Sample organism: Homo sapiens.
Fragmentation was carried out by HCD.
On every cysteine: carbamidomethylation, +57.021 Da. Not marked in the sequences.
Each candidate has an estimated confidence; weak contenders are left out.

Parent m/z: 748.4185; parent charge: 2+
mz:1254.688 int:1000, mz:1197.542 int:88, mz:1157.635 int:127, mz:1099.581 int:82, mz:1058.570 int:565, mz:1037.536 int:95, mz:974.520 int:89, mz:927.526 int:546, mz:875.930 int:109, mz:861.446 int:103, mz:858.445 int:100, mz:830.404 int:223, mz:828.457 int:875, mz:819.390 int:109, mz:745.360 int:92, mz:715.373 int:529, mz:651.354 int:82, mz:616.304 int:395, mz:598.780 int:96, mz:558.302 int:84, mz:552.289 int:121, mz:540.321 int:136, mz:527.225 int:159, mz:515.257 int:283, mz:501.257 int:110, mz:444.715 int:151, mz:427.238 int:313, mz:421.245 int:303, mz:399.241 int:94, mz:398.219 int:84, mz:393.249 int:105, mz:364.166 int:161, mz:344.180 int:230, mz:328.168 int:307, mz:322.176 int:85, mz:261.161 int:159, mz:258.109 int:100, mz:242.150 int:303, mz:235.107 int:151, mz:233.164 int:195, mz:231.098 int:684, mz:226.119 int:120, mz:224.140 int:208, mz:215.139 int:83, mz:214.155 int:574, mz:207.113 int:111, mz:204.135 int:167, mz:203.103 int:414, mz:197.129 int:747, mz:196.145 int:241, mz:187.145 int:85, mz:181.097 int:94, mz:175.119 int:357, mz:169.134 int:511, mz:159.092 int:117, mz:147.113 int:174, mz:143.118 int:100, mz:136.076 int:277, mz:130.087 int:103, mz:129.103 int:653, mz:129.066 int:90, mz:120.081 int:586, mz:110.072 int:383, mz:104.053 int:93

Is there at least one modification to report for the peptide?
Nope.

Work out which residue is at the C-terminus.
Residue: arginine (R).

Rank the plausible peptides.
1. QLPVMVIVTPQDR: 0.99

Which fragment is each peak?
104.05: Imm-M | 169.13: internal-PV-CO | 175.12: y1 | 197.13: internal-PV | 214.16: a2 | 224.14: b2-H2O | 226.12: internal-PQ | 242.15: b2 | 322.18: b3-NH3 | 328.17: internal-PVM | 421.25: b4-NH3 | 427.24: internal-PVMV | 515.26: y4 | 540.32: internal-PVMVI | 552.29: b5-NH3 | 616.30: y5 | 651.35: b6-NH3 | 715.37: y6 | 828.46: y7 | 927.53: y8 | 1058.57: y9 | 1157.64: y10 | 1254.69: y11

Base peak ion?
Peak at m/z 1254.688, assigned y11: the last 11 residues (PVMVIVTPQDR), charge 1+.

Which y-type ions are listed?
y1, y4, y5, y6, y7, y8, y9, y10 and y11.

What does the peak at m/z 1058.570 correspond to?
The annotation at m/z 1058.570 is y9, which stands for the last 9 residues (MVIVTPQDR), charge 1+.

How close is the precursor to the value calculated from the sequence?
The theoretical value, m/z 748.4187, yields a relative error of -0.3 ppm.